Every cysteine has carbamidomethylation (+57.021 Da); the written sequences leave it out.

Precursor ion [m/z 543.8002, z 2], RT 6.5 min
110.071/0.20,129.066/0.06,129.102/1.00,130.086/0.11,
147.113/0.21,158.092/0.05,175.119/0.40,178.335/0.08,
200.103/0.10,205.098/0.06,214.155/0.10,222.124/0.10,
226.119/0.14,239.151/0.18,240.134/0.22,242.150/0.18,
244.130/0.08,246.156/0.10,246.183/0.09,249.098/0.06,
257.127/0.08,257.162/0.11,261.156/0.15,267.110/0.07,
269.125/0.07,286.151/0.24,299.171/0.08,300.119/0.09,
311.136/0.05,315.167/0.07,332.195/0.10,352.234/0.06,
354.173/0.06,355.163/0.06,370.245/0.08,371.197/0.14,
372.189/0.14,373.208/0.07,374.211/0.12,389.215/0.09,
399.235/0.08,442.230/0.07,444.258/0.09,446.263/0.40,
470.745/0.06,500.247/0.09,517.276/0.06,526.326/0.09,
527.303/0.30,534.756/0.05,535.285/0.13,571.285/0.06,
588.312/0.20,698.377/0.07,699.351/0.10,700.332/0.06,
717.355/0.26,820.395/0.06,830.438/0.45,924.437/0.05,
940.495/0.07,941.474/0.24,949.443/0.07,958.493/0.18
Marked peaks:
mz,ion
147.113,y1+
261.156,y2+
389.215,y3+
517.276,y4+
588.312,y5+
717.355,y6+
830.438,y7+
958.493,y8+
257.162,b2+
370.245,b3+
698.377,b6+
940.495,b8+
470.745,b8++
129.102,y1-H2O+
130.086,y1-NH3+
244.130,y2-NH3+
372.189,y3-NH3+
500.247,y4-NH3+
571.285,y5-NH3+
699.351,y6-H2O+
700.332,y6-NH3+
941.474,y8-NH3+
239.151,b2-H2O+
240.134,b2-NH3+
352.234,b3-H2O+
535.285,parent-NH3++
442.230,int QIEA
Proposed sequence: KQIEAQQNK [very high]
Modifications: none; Molecular formula: C45H79N15O16; Theoretical neutral mass: 1085.5829 Da; Precursor error: +2.7 ppm; Backbone bonds with an ion: 8 of 8; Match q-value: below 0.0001; Taxon: Homo sapiens; Order not fixed by the main ion series: none

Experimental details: Source species: Homo sapiens. Sample details: strain: HEK293T; material: cells; genotype: overexpression of Flag-tagged Amuc_2172; treatment: bait: Flag-Amuc_2172; extract: anti-Flag immunoprecipitation. enzyme=trypsin. Instrument: Orbitrap Fusion Lumos; fragmentation: HCD.